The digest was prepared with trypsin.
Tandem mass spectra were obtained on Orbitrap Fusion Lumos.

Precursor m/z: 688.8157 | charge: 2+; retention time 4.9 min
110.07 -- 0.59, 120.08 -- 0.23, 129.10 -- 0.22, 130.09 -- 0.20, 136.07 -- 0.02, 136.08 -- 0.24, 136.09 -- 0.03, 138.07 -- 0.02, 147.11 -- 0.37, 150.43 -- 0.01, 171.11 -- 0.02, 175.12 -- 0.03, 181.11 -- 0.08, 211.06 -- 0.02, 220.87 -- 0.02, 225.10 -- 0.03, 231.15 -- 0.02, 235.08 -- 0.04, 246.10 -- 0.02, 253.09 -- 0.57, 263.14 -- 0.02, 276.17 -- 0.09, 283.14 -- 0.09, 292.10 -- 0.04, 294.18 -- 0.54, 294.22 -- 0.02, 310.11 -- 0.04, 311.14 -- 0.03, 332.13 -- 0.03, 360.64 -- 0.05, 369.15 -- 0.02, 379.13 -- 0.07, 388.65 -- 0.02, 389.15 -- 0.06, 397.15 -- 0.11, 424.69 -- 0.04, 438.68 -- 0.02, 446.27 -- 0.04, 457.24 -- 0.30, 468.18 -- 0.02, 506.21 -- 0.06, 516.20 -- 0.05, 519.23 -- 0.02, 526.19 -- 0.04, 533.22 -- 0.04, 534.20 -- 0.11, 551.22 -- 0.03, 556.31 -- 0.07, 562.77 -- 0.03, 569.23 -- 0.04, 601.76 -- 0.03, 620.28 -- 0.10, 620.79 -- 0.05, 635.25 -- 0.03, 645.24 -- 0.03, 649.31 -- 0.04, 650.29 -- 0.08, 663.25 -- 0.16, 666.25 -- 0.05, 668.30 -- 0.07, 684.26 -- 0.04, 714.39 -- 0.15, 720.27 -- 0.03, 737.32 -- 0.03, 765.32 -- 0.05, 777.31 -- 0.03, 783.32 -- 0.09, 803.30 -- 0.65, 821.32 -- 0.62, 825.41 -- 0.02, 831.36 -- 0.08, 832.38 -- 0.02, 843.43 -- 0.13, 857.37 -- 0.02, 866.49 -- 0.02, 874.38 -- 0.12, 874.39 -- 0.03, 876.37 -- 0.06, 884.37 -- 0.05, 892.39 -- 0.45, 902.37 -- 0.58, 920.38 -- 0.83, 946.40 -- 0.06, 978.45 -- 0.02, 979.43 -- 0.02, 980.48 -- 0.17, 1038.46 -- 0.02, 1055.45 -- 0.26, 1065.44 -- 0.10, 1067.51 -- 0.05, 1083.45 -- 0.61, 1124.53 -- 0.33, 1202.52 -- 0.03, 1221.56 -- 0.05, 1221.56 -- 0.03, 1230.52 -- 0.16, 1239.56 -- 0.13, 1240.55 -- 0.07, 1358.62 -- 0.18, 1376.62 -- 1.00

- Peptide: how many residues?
  A total of 12 residues.

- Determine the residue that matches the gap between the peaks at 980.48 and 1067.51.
  The gap amounts to 87.03; the matching residue is serine (S) at residue mass 87.03.

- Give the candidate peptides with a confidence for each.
  HDGSHEGTVYFK
P(correct): 99%

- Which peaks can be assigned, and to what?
    147.11 y1
  294.18 y2
  457.24 y3
  556.31 y4
  714.39 y6
  843.43 y7
  980.48 y8
  1067.51 y9
  1124.53 y10
  562.77 y10^2
  1239.56 y11
  620.28 y11^2
  253.09 b2
  310.11 b3
  397.15 b4
  534.20 b5
  663.25 b6
  332.13 b6^2
  720.27 b7
  360.64 b7^2
  821.32 b8
  920.38 b9
  1083.45 b10
  1230.52 b11
  129.10 y1-H2O
  130.09 y1-NH3
  276.17 y2-H2O
  825.41 y7-H2O
  1221.56 y11-H2O
  235.08 b2-H2O
  292.10 b3-H2O
  379.13 b4-H2O
  516.20 b5-H2O
  645.24 b6-H2O
  803.30 b8-H2O
  902.37 b9-H2O
  1065.44 b10-H2O
  533.22 b10-H2O^2
  225.10 a2
  369.15 a4
  635.25 a6
  892.39 a9
  1055.45 a10
  1202.52 a11
  1376.62 precursor
  263.14 internal VY
  283.14 internal YF-CO
  311.14 internal YF
  110.07 imm(H)
  120.08 imm(F)
  136.08 imm(Y)

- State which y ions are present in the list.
  y1, y2, y3, y4, y6, y7, y8, y9, y10 and y11.

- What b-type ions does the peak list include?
  b2, b3, b4, b5, b6, b7, b8, b9, b10 and b11.